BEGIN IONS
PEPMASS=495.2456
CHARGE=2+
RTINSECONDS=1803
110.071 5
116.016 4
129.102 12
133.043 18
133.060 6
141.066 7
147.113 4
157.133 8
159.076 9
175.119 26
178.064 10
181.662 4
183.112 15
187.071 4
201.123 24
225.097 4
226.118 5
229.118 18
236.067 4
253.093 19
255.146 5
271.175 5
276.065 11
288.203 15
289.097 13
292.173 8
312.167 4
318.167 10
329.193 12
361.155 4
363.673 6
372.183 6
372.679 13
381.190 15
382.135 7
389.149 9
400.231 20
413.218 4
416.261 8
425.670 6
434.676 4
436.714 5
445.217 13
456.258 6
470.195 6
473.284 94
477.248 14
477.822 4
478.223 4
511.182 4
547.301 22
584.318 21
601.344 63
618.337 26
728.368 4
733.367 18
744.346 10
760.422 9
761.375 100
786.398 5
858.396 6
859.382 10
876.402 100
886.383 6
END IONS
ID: LDC[Carbamidomethyl]QGQIR (prob. 99%)
PTMs: carbamidomethylation on C3
Precursor error: +0.6 ppm
Explained intensity: 63%
Cleavages seen: 7 of 7
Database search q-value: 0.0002
Protein match: Cell envelope integrity protein Cei (cei, I6Y1I5)
Residues: 133-140
Species: Mycobacterium tuberculosis
Labelled peaks: y1 at 175.119 | y2 at 288.203 | y3 at 416.261 | y4 at 473.284 | y5 at 601.344 | y6 at 761.375 | y6++ at 381.190 | y7 at 876.402 | b2 at 229.118 | b3 at 389.149 | y2-NH3 at 271.175 | y4-NH3 at 456.258 | y5-NH3 at 584.318 | y6-NH3 at 744.346 | y6-NH3++ at 372.679 | y7-H2O at 858.396 | y7-NH3 at 859.382 | a2 at 201.123 | a3 at 361.155 | int DC[Carbamidomethyl] at 276.065 | int C[Carbamidomethyl]Q at 289.097 | imm C(cam) at 133.043
Apparently also in the isolation window: DHEENKDAFAGPR/3 at m/z 495.90, with b2 at 253.093 | y3 at 329.193 | b3 at 382.135 | y4 at 400.231 | b4 at 511.182 | y5 at 547.301 | y6 at 618.337 | y7 at 733.367

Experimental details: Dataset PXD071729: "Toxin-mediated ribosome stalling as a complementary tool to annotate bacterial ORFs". Sample source (organism): Mycobacterium tuberculosis H37Rv. Digestion protease: trypsin. The instrument used was Orbitrap Eclipse.